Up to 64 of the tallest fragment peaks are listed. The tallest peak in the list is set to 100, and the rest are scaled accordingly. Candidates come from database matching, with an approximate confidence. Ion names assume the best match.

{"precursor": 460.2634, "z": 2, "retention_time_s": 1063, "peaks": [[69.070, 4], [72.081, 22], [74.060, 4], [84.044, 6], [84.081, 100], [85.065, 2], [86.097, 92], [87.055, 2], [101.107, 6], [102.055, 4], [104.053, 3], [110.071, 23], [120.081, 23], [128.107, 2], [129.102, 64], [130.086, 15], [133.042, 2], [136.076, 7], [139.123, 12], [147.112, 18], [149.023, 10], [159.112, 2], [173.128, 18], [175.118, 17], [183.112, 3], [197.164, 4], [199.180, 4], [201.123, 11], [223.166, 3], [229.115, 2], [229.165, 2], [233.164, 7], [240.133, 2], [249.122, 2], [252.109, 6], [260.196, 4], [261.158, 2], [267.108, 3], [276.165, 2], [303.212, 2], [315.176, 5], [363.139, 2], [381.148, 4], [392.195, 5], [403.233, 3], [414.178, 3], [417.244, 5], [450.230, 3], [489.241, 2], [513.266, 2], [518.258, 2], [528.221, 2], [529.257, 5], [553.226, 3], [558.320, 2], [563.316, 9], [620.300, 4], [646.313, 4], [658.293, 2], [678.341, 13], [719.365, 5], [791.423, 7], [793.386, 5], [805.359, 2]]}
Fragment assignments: [(175.12, "y1 +R"), (450.23, "y4 +TSS"), (563.32, "y5 +I"), (678.34, "y6 +D"), (791.42, "y7 +L"), (101.11, "a1"), (74.06, "immonium T"), (84.08, "immonium K-NH3"), (86.10, "immonium L/I")]
Match: KLDITSSR
Certainty: 99%
Not ruled out: none found
Molecular formula: C38H70N12O14; Calculated monoisotopic mass: 918.5134 Da; Explained intensity: 41%; Backbone bonds with an ion: 5 of 7; Precursor neutral mass: 918.512 Da

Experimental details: The material is from Schistosoma mansoni. The sample: material: male head; time: adult, 45 days after mouse infection; sex: male. Peptides were produced with trypsin as the protease.